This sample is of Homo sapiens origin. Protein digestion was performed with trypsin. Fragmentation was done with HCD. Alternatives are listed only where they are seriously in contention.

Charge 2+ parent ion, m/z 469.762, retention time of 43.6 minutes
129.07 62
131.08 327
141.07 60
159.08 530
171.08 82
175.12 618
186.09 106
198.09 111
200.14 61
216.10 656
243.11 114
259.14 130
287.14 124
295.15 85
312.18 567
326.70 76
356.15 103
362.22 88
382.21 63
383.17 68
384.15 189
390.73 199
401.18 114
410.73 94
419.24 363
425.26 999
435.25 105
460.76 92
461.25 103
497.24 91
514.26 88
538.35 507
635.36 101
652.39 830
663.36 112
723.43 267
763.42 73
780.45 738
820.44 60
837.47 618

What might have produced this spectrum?
QNLGTLHR 90%

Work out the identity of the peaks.
425.26 (y3), 175.12 (y1), 312.18 (y2), 243.11 (b2), 461.25 (p-NH3^2), 460.76 (p-H2O^2), 497.24 (b5-NH3), 514.26 (b5), 295.15 (y2-NH3)

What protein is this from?
Putative protein-lysine deacylase ABHD14B (ABHD14B, Q96IU4), residues 49 to 56.

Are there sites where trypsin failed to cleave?
The peptide contains none.

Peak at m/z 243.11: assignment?
m/z 243.11 is due to b2, that is, the first 2 residues (QN), charge 1+.

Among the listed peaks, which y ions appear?
y1, y2 and y3.